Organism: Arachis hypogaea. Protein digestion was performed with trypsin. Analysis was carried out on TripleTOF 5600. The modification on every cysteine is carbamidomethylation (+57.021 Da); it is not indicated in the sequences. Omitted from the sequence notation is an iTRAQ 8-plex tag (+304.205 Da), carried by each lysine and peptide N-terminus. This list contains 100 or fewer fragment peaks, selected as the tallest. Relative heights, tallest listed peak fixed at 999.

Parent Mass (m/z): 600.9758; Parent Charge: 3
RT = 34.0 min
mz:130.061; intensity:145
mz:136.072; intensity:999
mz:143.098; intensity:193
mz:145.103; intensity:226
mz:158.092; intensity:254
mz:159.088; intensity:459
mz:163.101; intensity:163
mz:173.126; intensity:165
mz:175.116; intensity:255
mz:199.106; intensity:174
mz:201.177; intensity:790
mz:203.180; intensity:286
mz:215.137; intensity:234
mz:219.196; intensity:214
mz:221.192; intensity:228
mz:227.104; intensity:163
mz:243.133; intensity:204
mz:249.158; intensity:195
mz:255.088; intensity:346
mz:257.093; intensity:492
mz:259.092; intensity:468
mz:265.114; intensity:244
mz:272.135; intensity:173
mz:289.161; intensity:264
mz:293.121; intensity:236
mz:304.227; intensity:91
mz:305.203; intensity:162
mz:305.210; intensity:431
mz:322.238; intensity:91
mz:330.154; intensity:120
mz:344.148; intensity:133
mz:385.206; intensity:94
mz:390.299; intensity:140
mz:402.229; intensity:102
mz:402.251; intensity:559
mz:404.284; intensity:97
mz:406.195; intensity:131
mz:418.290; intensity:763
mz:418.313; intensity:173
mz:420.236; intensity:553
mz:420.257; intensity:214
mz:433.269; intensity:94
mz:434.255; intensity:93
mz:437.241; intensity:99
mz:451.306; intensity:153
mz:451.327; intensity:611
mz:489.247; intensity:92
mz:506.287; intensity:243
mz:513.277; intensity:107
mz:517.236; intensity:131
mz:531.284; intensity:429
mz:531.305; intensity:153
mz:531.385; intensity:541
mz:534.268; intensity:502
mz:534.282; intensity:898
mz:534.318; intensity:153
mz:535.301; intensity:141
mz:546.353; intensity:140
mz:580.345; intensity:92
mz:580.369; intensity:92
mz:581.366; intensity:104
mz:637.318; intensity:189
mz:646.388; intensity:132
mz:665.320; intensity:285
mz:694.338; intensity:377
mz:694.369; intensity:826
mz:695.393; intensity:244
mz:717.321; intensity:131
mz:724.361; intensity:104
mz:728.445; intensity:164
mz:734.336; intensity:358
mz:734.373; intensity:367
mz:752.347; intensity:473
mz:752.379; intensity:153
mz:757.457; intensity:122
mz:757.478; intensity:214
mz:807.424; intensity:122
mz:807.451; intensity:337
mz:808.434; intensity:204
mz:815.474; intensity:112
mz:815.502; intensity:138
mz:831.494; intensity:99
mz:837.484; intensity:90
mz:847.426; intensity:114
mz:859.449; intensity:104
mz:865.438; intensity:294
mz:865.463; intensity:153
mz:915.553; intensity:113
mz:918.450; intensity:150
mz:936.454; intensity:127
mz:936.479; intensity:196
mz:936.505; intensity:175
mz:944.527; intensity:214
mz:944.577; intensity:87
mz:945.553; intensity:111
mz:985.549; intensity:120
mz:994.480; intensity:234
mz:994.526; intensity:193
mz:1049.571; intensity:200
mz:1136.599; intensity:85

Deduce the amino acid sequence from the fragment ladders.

For the precursor at m/z 600.9758 in charge state 3+, the neutral mass is 1799.906 Da.

y-ion series, C-terminus onward, starting at 19.018 (water plus a proton):
y1 175.116: +156.098 = R
y ion 289.161: +114.045 = a gap consistent with N, or G + G
y ion 402.251: +113.090 = L/I
y ion 531.284: +129.033 = E
y ion 694.338: +163.054 = Y
y ion 807.424: +113.086 = L/I
y ion 936.479: +129.055 = E
y ion 1049.571: +113.092 = L/I
y ion 1136.599: +87.028 = S
Beyond the last y ion, up to the whole peptide (MH+): 664.31 = a stretch of undetermined residues

b series, read from the N-terminus, starting from a proton (1.007):
b1 420.236: +419.229 = D with the terminal +304.21
b2 534.282: +114.046 = N
b3 665.320: +131.038 = M
b4 752.347: +87.027 = S
b5 865.438: +113.091 = L/I
b6 994.480: +129.042 = E

Sequence with mass gaps: DNMSLELYEL[114.045]R. Any L could be I.

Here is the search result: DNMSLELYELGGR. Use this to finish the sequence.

Gap 114.045 -> GG (114.043)
Peptide mass: 1799.903 Da (calculated).

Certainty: 99%
Annotated peaks: 534.282: b2 | 402.251: y4 | 420.236: b1 | 752.347: b4 | 305.210: intact tag | 531.284: y5 | 694.338: y6 | 734.336: b4-H2O | 865.438: b5 | 665.320: b3 | 289.161: y3 | 175.116: y1 | 158.092: y1-NH3 | 506.287: a2 | 994.480: b6 | 1049.571: y9 | 936.479: y8 | 637.318: a3 | 272.135: y3-NH3 | 918.450: y8-H2O | 406.195: int. ELY | 807.424: y7 | 847.426: b5-H2O | 513.277: y5-H2O | 724.361: a4 | 1136.599: y10